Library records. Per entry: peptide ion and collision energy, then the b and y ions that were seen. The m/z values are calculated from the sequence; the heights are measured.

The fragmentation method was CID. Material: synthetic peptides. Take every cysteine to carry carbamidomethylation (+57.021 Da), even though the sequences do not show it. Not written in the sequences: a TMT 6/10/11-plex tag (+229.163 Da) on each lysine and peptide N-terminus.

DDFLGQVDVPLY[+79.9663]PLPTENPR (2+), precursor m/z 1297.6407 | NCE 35
1218.620 / 1000 [b9]
1376.661 / 940 [y11]
1119.552 / 860 [b8]
1279.608 / 610 [y10]
1475.729 / 390 [y12]
923.495 / 320 [y8]
905.457 / 240 [b6]
1004.525 / 190 [b7]
713.358 / 120 [y6]
1166.524 / 120 [y9]
460.224 / 110 [b2]
1590.756 / 100 [y13]
720.377 / 90 [b4]
1671.787 / 90 [b12]
607.292 / 70 [b3]
777.398 / 70 [b5]
1881.924 / 70 [b14]
1428.757 / 60 [b11]
1874.905 / 60 [y16]
826.442 / 50 [y7]
1125.546 / 50 [y19^2+]
1689.825 / 50 [y14]
937.956 / 40 [y16^2+]
515.257 / 20 [y4]
640.308 / 20 [y10^2+]
845.416 / 20 [y14^2+]
994.498 / 20 [y17^2+]
1987.989 / 20 [y17]
616.305 / 10 [y5]
795.882 / 10 [y13^2+]
1068.032 / 10 [y18^2+]

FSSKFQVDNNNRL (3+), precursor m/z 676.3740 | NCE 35
699.395 / 1000 [b8^2+]
630.332 / 490 [y5]
592.347 / 240 [b6^2+]
641.882 / 150 [b7^2+]
825.942 / 130 [y12^2+]
756.417 / 90 [b9^2+]
813.438 / 80 [b10^2+]
528.318 / 70 [b5^2+]
454.784 / 60 [b4^2+]
870.459 / 60 [b11^2+]
844.427 / 50 [y7]
377.239 / 40 [b1]
745.359 / 40 [y6]
782.426 / 30 [y11^2+]
464.271 / 20 [b2]
516.289 / 20 [y4]
738.910 / 20 [y10^2+]
972.486 / 20 [y8]
1119.554 / 20 [y9]
402.246 / 10 [y3]
551.303 / 10 [b3]

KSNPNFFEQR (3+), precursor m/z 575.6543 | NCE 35
711.893 / 1000 [b8^2+]
394.755 / 280 [b3^2+]
303.178 / 250 [y2]
500.303 / 180 [b5^2+]
647.371 / 160 [b7^2+]
775.922 / 160 [b9^2+]
937.453 / 100 [y7]
788.503 / 60 [b3]
175.119 / 50 [y1]
726.357 / 50 [y5]
469.230 / 40 [y7^2+]
294.218 / 20 [b1^2+]
337.734 / 20 [b2^2+]
432.220 / 20 [y3]
443.282 / 20 [b4^2+]
1138.528 / 20 [y9]
587.428 / 10 [b1]
840.400 / 10 [y6]

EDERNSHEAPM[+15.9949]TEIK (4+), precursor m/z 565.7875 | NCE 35
649.302 / 1000 [b9^2+]
474.240 / 894 [b2]
489.360 / 455 [y2]
650.842 / 439 [y9^2+]
376.276 / 364 [y1]
582.313 / 151 [y8^2+]
771.346 / 136 [b11^2+]
482.273 / 121 [y6^2+]
719.450 / 121 [y4]
886.391 / 121 [b13^2+]
618.402 / 91 [y3]
433.746 / 76 [y5^2+]
465.555 / 45 [b10^3+]
548.249 / 45 [b12^3+]
549.262 / 45 [b7^2+]
245.184 / 30 [y2^2+]
517.791 / 30 [y7^2+]
821.870 / 30 [b12^2+]
634.646 / 15 [y14^3+]

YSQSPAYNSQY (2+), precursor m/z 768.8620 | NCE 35
1026.509 / 1000 [b7]
695.356 / 930 [b4]
863.446 / 630 [b6]
842.368 / 610 [y7]
1140.552 / 450 [b8]
608.324 / 350 [b3]
674.278 / 280 [y5]
511.215 / 260 [y4]
929.400 / 240 [y8]
1227.584 / 200 [b9]
397.172 / 140 [y3]
393.234 / 110 [b1]
1144.491 / 110 [y10]
310.140 / 90 [y2]
480.266 / 60 [b2]
745.315 / 40 [y6]
1057.458 / 40 [y9]
1355.643 / 10 [b10]

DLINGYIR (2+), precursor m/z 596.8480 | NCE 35
905.493 / 1000 [b6]
848.499 / 780 [y7]
345.197 / 570 [b1]
742.430 / 560 [b5]
1018.577 / 460 [b7]
571.365 / 380 [b3]
735.415 / 370 [y6]
458.281 / 340 [b2]
685.408 / 250 [b4]
622.331 / 240 [y5]
508.288 / 190 [y4]
175.119 / 120 [y1]
451.266 / 40 [y3]
288.203 / 30 [y2]
424.753 / 10 [y7^2+]

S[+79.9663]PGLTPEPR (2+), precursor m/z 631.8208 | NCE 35
866.473 / 1000 [y8]
272.172 / 590 [y2]
397.169 / 500 [b1]
991.470 / 440 [b7]
599.315 / 370 [y5]
498.267 / 300 [y4]
664.327 / 210 [b4]
551.243 / 130 [b3]
300.161 / 50 [y5^2+]
712.399 / 40 [y6]
765.375 / 40 [b5]
356.703 / 10 [y6^2+]
1088.523 / 10 [b8]

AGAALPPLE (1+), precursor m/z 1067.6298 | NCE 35
613.387 / 1000 [b5]
500.303 / 410 [b4]
429.266 / 190 [b3]
455.250 / 150 [y4]
920.577 / 150 [b8]
358.197 / 70 [y3]
710.408 / 50 [y7]
807.493 / 20 [b7]

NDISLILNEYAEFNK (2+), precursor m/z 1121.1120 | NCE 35
1356.700 / 1000 [y9]
885.524 / 990 [b6]
459.240 / 760 [b2]
772.440 / 720 [b5]
1243.616 / 690 [y8]
1000.530 / 540 [y6]
998.608 / 510 [b7]
1469.784 / 440 [y10]
637.387 / 370 [y3]
659.356 / 370 [b4]
1669.900 / 350 [y12]
837.467 / 320 [y5]
1241.694 / 320 [b9]
572.324 / 310 [b3]
1782.984 / 270 [y13]
766.430 / 260 [y4]
1604.837 / 230 [b12]
1404.757 / 200 [b10]
490.319 / 170 [y2]
1475.794 / 160 [b11]
1582.868 / 140 [y11]
1129.573 / 120 [y7]
376.276 / 100 [y1]
1751.905 / 70 [b13]
344.213 / 60 [b1]
1865.948 / 60 [b14]
1898.011 / 40 [y14]

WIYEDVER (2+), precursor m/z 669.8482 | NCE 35
936.466 / 1000 [b5]
462.227 / 760 [y7^2+]
403.230 / 650 [y3]
1164.578 / 260 [b7]
821.440 / 200 [b4]
923.447 / 200 [y7]
416.250 / 160 [b1]
518.257 / 160 [y4]
810.363 / 150 [y6]
647.299 / 130 [y5]
1035.535 / 130 [b6]
529.334 / 120 [b2]
692.397 / 80 [b3]

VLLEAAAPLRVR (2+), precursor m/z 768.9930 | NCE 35
684.449 / 1000 [b4]
853.537 / 625 [y8]
897.561 / 571 [b7]
826.524 / 554 [b6]
555.407 / 500 [b3]
442.323 / 482 [b2]
329.239 / 393 [b1]
632.403 / 339 [b10^2+]
711.462 / 322 [y6]
640.425 / 303 [y5]
681.937 / 303 [b11^2+]
1362.867 / 268 [b11]
982.579 / 214 [y9]
1208.747 / 196 [y11]
1095.663 / 179 [y10]
782.500 / 143 [y7]
604.877 / 89 [y11^2+]
1263.799 / 71 [b10]
491.793 / 54 [y9^2+]
1107.698 / 54 [b9]
274.187 / 36 [y2]
430.288 / 36 [y3]
427.272 / 18 [y8^2+]
543.373 / 18 [y4]